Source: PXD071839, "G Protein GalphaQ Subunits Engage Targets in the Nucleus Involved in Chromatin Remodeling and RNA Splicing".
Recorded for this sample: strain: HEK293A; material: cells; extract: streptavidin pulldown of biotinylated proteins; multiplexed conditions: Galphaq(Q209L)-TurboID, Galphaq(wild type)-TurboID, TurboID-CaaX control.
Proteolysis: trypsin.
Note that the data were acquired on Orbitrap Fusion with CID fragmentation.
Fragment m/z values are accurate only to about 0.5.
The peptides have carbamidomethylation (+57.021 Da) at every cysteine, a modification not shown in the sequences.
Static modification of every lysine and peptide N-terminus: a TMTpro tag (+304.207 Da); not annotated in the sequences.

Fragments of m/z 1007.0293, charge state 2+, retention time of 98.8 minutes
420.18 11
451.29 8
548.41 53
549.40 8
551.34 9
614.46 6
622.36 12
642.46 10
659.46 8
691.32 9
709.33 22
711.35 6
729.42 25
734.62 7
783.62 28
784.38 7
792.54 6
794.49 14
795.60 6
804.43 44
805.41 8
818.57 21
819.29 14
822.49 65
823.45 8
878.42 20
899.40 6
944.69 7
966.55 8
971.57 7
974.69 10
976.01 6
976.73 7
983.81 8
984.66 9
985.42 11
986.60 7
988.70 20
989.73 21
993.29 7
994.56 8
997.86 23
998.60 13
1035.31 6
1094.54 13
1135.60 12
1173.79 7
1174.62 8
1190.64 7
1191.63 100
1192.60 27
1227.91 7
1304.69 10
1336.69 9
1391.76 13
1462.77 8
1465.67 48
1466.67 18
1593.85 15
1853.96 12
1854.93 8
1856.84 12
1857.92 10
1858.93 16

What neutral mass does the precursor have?
Take the m/z, subtract 1.00728, multiply what remains by 2, and you get 2012.044 Da.

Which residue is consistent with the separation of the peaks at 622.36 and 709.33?
For a gap of 86.97, the match is serine (S), with residue mass 87.03.

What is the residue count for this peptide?
It has 13 residues.

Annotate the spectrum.
1191.63: y8; 822.49: b5; 548.41: y2; 1465.67: b11; 804.43: b5-H2O; 1192.60: y8 isotope; 997.86: precursor-H2O++; 709.33: b4; 878.42: y5; 1466.67: b11 isotope; 1593.85: y12; 794.49: a5; 1391.76: y10; 1094.54: y7; 622.36: b3; 1135.60: b8; 420.18: b1; 1304.69: y9; 691.32: b4-H2O; 551.34: b2; 1336.69: b10; 823.45: b5 isotope; 451.29: y1; 805.41: b5-H2O isotope; 1462.77: y11; 1174.62: y8-NH3; 549.40: y2 isotope; 659.46: y3-H2O

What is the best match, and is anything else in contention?
1. DMASLPSESNEPK (0.99)

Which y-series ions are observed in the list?
y1, y2, y5, y7, y8, y9, y10, y11 and y12.

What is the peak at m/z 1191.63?
The signal at m/z 1191.63 is annotated y8: the last 8 residues (PSESNEPK), charge 1+.

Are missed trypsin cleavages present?
None present.

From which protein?
SEC23-interacting protein (SEC23IP, Q9Y6Y8), residues 734 to 746.